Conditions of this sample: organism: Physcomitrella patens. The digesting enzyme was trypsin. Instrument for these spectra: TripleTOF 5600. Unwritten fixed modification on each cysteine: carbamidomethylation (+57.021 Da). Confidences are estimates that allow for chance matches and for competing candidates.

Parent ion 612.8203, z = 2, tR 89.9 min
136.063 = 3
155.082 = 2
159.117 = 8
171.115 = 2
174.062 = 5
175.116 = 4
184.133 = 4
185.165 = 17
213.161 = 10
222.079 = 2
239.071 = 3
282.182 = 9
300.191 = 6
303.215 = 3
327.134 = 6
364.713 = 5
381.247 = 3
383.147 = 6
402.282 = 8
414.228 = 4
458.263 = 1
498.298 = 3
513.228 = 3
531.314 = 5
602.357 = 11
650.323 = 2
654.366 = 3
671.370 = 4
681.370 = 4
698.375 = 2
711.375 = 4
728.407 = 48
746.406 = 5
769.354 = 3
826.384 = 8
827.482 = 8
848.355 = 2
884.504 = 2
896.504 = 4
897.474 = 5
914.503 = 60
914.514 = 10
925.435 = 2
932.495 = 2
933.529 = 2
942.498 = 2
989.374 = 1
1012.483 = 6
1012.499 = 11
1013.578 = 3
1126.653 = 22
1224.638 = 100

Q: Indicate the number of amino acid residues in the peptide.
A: Its length is 11 residues.

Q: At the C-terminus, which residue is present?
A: Arginine, written R.

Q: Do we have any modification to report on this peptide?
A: Reportable modification: yes; phosphorylation on S6.

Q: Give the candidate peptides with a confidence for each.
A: LVSVGS(ph)AEVKR [0.99]

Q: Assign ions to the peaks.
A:
1224.638  parent
914.503  y9-98
728.407  y7-98
185.165  a2
602.357  y5
213.161  b2
282.182  b3-18
827.482  y8-98
826.384  y7
402.282  y3
300.191  b3
1012.483  y9
364.713  y7-98^2+
175.116  y1
671.370  y6-98
381.247  b4-18
303.215  y2
769.354  y6
1013.578  y10-98
925.435  y8

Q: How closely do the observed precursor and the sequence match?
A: Using the theoretical m/z of 612.8210, one obtains an error of -1.2 ppm.

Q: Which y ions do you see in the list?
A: y1, y2, y3, y5, y6, y7, y8 and y9.

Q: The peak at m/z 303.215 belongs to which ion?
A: m/z 303.215: y2, the last 2 residues (KR), charge 1+.

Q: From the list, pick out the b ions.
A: b2 and b3.